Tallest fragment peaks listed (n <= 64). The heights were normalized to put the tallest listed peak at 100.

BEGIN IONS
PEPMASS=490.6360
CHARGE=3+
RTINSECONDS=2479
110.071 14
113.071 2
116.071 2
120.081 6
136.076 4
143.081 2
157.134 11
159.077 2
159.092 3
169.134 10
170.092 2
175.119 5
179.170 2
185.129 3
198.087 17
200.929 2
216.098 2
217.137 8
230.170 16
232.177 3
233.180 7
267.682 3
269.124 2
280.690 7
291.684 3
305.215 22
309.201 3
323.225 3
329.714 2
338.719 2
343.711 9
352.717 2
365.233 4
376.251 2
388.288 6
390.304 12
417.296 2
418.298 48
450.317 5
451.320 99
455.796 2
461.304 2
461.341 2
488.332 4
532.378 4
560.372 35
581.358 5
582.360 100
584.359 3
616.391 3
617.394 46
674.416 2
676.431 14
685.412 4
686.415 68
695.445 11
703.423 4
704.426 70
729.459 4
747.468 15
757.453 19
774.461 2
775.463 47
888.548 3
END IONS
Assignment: (+304.21)-LAAGSAIMK(+304.21), confident, 99%
Modifications: a TMTpro tag on the N-terminus and a TMTpro tag on K9
Molecular formula: C53[13C]14H118N12[15N]4O17S
Explained intensity: 79%
Backbone bonds with an ion: 7 of 8
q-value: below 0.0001
Identified fragments: 143.081 int(AA), 157.134 int(AI-CO), 159.077 int(SA), 185.129 int(AI), 198.087 int(AGS-H2O), 216.098 int(AGS), 291.684 y2(2+), 305.215 cleaved tag, 390.304 a1, 418.298 b1, 451.320 y1, 461.341 a2, 532.378 a3, 560.372 b3, 582.360 y2, 617.394 b4, 676.431 a5, 686.415 b5-H2O, 695.445 y3, 704.426 b5, 747.468 a6, 757.453 b6-H2O, 775.463 b6, 888.548 b7

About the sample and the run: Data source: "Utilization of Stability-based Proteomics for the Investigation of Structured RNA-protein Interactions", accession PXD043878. organism=Homo sapiens. Recorded for this sample: strain: LNCaP; material: nuclear lysate. Protein cleavage by trypsin. The measurements used Orbitrap Exploris 480 as the mass spectrometer and HCD for fragmentation.